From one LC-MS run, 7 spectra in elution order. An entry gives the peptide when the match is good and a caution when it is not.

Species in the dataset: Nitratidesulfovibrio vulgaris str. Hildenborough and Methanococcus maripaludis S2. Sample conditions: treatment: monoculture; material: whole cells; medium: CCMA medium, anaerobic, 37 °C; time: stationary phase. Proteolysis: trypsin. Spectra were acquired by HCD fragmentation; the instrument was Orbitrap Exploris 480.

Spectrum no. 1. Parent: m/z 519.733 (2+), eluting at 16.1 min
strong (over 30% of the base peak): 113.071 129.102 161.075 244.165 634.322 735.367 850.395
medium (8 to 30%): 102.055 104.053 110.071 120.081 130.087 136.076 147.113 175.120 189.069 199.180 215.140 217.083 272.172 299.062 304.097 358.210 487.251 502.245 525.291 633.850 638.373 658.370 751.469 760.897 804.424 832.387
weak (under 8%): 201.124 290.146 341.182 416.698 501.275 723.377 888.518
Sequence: GMDTFENPK (99%)
Chemical formula: C44H67N11O16S; Neutral mass: 1037.451 Da; Residues the ladder does not order: G1-M2
Fragment ions: {"102.055": "imm(E)", "104.053": "imm(M)", "120.081": "imm(F)", "129.102": "y1-H2O", "130.087": "y1-NH3", "147.113": "y1", "161.075": "a2", "189.069": "b2", "217.083": "int(DT)", "244.165": "y2", "304.097": "b3", "341.182": "y3-NH3", "358.210": "y3", "416.698": "y7-H2O^2", "487.251": "y4", "634.322": "y5", "735.367": "y6", "832.387": "y7-H2O", "850.395": "y7"}

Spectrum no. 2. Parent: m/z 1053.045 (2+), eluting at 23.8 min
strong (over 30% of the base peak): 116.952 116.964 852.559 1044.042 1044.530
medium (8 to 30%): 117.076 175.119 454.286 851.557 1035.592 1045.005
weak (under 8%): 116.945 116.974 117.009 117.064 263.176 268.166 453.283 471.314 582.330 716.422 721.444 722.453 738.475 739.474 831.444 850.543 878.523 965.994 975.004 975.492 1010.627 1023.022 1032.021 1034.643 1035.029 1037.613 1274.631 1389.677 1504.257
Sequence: LRENGLIAEYDDSGAIGRR (60%)
Neutral mass: 2104.075 Da
Fragment ions: {"175.119": "y1", "716.422": "y7", "831.444": "y8", "965.994": "b18^2", "1044.042": "precursor-H2O^2", "1044.530": "precursor-NH3^2", "1274.631": "b11", "1389.677": "b12"}

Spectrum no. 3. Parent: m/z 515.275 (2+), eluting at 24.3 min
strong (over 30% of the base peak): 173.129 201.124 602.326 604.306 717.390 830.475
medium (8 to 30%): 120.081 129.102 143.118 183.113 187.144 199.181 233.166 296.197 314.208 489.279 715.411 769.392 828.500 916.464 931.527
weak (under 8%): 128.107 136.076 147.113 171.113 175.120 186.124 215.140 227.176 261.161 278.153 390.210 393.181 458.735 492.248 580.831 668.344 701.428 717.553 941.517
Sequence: IFTFKDMK (90%)
Chemical formula: C49H76N10O12S; Neutral mass: 1028.535 Da; Residues the ladder does not order: F4-K5
Fragment ions: {"120.081": "imm(F)", "129.102": "y1-H2O", "147.113": "y1", "233.166": "a2", "261.161": "b2", "278.153": "y2", "393.181": "y3", "458.735": "y7^2", "668.344": "y5", "769.392": "y6", "916.464": "y7"}
Apparently also in the isolation window: VTILDVNTR/2 at m/z 515.80, with y1 175.120, b2 201.124, b3 314.208, y3 390.210, y4 489.279, y5 604.306, y6 717.390, y7 830.475, y8 931.527

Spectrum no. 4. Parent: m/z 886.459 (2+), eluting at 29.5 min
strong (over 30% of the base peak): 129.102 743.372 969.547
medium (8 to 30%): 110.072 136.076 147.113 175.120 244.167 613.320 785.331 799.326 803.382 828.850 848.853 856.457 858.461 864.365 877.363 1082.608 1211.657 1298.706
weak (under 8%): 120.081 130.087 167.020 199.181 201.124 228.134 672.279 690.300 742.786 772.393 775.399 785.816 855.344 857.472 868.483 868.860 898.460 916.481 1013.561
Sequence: LSEGSSEILIPGDVEAR (99%)
Chemical formula: C75H126N20O29; Neutral mass: 1770.903 Da; Residues the ladder does not order: L1-S2, E3-S5, P11-A16
Fragment ions: {"175.120": "y1", "201.124": "b2", "672.279": "b7-H2O", "690.300": "b7", "743.372": "y7", "803.382": "b8", "856.457": "y8", "898.460": "b9-H2O", "969.547": "y9", "1211.657": "y11", "1298.706": "y12"}

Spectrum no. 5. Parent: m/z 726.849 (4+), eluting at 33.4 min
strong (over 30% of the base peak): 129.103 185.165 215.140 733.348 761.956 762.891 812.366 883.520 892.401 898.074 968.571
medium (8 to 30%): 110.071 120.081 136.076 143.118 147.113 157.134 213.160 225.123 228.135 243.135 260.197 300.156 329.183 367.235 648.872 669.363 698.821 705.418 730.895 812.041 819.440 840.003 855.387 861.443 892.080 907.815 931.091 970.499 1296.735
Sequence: LVEEHEEWTKEMEELMKSDEINR (90%)
Chemical formula: C123H194N32O45S2; Neutral mass: 2903.367 Da; Residues the ladder does not order: H5-K10, E11-M16, S18-R23
Fragment ions: {"110.071": "imm(H)", "185.165": "a2", "213.160": "b2", "733.348": "y6", "812.041": "y19^3", "812.366": "y13^2", "861.443": "y7", "898.074": "y21^3", "931.091": "y22^3"}

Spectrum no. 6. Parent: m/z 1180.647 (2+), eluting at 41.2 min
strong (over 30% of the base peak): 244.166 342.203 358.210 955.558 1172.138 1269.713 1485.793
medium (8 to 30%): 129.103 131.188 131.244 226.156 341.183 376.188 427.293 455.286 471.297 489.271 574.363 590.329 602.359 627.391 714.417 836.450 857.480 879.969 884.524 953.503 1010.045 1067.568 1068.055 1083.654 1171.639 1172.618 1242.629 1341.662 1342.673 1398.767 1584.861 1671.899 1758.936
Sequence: LLDLFSSVSEGEKAGLSGVLNPK (99%)
Chemical formula: C105H174N26O35; Neutral mass: 2359.279 Da; Residues the ladder does not order: G11-E12, G15-L16, G18-V19, P22-K23
Fragment ions: {"129.103": "y1-H2O", "226.156": "y2-H2O", "244.166": "y2", "341.183": "y3-NH3", "342.203": "b3", "358.210": "y3", "376.188": "int(DLF)", "427.293": "a4", "455.286": "b4", "471.297": "y4", "489.271": "int(LDLF)", "574.363": "a5", "602.359": "b5", "627.391": "y6", "714.417": "y7", "836.450": "y17^2", "857.480": "b8-H2O", "879.969": "y18^2", "884.524": "y9", "953.503": "y19^2", "955.558": "y10", "1010.045": "y20^2", "1067.568": "y21^2", "1083.654": "y11", "1171.639": "precursor-H2O^2", "1172.138": "precursor-NH3^2", "1269.713": "y13", "1398.767": "y14", "1485.793": "y15", "1584.861": "y16", "1671.899": "y17", "1758.936": "y18"}

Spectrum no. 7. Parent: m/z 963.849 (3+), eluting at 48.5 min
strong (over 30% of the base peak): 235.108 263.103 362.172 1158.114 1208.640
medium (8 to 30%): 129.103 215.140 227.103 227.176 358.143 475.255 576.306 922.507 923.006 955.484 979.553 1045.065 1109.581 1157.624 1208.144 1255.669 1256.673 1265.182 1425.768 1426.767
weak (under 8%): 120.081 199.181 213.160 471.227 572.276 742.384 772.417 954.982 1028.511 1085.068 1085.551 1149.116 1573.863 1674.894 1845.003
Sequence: DFVITPEMIGLTFGIYNGKEFKEIK (90%)
Chemical formula: C136H209N29O38S; Neutral mass: 2888.525 Da; Residues the ladder does not order: D1-F2, P6-I9, G10-F13, G14-I15, Y16-K25
Fragment ions: {"120.081": "imm(F)", "129.103": "y1-H2O", "213.160": "int(VI)", "215.140": "int(IT)", "227.103": "int(PE)", "235.108": "a2", "263.103": "b2", "358.143": "int(PEM)", "362.172": "b3", "471.227": "int(PEMI)", "475.255": "b4", "576.306": "b5", "922.507": "y16^2", "923.006": "y16^2 iso1", "1028.511": "b9-H2O", "1085.551": "b10-H2O", "1149.116": "y20-NH3^2", "1157.624": "y20^2", "1208.144": "y21^2", "1255.669": "y10", "1256.673": "y10 iso1", "1425.768": "y12", "1426.767": "y12 iso1"}